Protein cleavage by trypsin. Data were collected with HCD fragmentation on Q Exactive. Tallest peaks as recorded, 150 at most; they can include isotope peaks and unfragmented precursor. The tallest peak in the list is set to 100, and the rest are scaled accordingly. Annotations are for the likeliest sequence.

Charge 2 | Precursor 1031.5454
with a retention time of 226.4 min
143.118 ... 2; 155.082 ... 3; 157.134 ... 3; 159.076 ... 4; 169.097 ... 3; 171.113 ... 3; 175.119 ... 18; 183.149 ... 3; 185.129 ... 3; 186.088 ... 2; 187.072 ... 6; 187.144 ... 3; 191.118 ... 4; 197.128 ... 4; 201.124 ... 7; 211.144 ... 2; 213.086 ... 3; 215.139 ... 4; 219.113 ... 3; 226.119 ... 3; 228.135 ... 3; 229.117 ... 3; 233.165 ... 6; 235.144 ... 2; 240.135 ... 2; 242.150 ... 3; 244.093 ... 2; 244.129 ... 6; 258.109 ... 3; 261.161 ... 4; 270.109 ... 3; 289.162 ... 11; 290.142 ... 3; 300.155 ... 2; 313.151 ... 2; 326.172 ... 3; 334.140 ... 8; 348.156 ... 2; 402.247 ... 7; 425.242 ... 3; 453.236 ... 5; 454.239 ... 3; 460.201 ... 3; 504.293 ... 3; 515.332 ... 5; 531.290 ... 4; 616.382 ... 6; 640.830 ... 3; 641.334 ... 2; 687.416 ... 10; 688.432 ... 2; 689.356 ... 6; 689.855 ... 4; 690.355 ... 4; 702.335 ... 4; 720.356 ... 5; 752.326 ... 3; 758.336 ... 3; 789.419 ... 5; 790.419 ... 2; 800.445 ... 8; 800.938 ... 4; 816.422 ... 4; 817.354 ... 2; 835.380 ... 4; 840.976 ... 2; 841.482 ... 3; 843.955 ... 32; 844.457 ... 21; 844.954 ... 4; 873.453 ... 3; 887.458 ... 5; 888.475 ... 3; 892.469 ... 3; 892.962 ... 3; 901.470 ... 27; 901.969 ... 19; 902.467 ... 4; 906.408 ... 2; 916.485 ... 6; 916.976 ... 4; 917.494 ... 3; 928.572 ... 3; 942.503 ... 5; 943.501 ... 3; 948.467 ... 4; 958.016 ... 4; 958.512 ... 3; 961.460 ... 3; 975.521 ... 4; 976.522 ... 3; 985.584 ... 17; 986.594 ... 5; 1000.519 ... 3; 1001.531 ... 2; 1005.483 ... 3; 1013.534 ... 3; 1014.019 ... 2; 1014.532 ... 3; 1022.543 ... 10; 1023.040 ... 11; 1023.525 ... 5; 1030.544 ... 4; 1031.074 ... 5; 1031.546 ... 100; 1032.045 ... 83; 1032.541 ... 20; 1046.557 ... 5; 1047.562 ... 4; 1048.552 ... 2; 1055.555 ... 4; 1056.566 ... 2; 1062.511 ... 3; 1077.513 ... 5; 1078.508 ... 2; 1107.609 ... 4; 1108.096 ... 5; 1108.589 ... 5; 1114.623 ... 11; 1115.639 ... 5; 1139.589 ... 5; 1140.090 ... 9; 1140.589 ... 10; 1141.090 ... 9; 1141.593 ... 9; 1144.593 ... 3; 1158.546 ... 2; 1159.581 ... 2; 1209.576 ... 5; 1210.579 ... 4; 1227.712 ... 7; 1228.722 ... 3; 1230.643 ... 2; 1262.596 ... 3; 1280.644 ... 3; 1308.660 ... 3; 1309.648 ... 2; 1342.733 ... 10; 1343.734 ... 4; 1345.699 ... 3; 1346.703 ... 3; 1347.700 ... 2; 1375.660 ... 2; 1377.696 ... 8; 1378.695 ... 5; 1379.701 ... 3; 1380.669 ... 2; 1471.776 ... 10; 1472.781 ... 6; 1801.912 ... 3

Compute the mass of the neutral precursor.
2061.076 Da, found by subtracting 1.00728 from the m/z and multiplying the difference by 2.

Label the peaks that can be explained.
[(175.119, "y1"), (289.162, "y3"), (402.247, "y4"), (515.332, "y5"), (616.382, "y6"), (687.416, "y7"), (928.572, "y9"), (985.584, "y10"), (1114.623, "y11"), (1227.712, "y12"), (1342.733, "y13"), (1471.776, "y14"), (800.445, "y15^2"), (843.955, "y16^2"), (1801.912, "y17"), (901.470, "y17^2"), (958.016, "y18^2"), (261.161, "b2"), (720.356, "b6"), (835.380, "b7"), (948.467, "b8"), (1077.513, "b9"), (1262.596, "b11"), (1375.660, "b12"), (887.458, "b16^2"), (892.469, "y17-18^2"), (233.165, "a2"), (1022.543, "p-18^2"), (1031.546, "p^2"), (143.118, "int. LG-28"), (157.134, "int. IA-28"), (159.076, "int. EG-28"), (171.113, "int. LG"), (185.129, "int. IA"), (186.088, "int. GQ"), (187.072, "int. EG"), (187.144, "int. TL-28"), (197.128, "int. TL-18"), (201.124, "int. LN[Deamidated]-28"), (215.139, "int. TL"), (228.135, "int. LGG"), (229.117, "int. LN[Deamidated]"), (242.150, "int. QI"), (300.155, "int. LEG"), (460.201, "int. N[Deamidated]SKE"), (844.457, "y16^2 13C"), (844.954, "y16^2 13C2"), (901.969, "y17^2 13C"), (902.467, "y17^2 13C2"), (958.512, "y18^2 13C"), (986.594, "y10 13C"), (1023.040, "p-18^2 13C"), (1032.045, "p^2 13C"), (1032.541, "p^2 13C2"), (1078.508, "b9 13C"), (1228.722, "y12 13C"), (1343.734, "y13 13C"), (1472.781, "y14 13C")]

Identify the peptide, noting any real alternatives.
1. FLN[Deamidated]SKEDLEGQIATLLGGR (prob. 99%)

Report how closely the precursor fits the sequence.
theoretical_mz=1031.5444; error=+1.0 ppm.

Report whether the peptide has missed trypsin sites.
1, located after K5.